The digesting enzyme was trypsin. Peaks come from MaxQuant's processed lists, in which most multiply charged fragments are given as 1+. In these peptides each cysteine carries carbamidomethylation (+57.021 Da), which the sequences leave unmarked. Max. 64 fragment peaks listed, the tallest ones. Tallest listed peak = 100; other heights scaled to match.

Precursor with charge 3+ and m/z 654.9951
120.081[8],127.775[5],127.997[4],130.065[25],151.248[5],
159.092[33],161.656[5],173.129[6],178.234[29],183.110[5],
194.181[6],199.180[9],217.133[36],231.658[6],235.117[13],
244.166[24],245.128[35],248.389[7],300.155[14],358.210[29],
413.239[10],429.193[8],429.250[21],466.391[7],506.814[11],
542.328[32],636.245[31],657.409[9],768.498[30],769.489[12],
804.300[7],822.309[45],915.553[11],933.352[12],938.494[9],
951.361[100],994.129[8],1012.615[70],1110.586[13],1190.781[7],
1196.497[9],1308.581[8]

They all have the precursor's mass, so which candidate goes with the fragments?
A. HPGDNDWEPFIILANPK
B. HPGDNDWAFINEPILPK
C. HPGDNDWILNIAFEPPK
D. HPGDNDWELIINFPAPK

A, which is HPGDNDWEPFIILANPK. Looking at matched b and y ions, we get 13 for A, 4 for B, 4 for C and 7 for D.

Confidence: near certain
Identified fragments:
  244.166 y2
  358.210 y3
  429.250 y4
  542.328 y5
  768.498 y7
  915.553 y8
  1012.615 y9
  506.814 y9^2+
  235.117 b2
  636.245 b6
  822.309 b7
  951.361 b8
  1308.581 b11
  804.300 b7-H2O
  933.352 b8-H2O
  217.133 internal PF-CO
  245.128 internal PF
  120.081 immonium F
  159.092 immonium W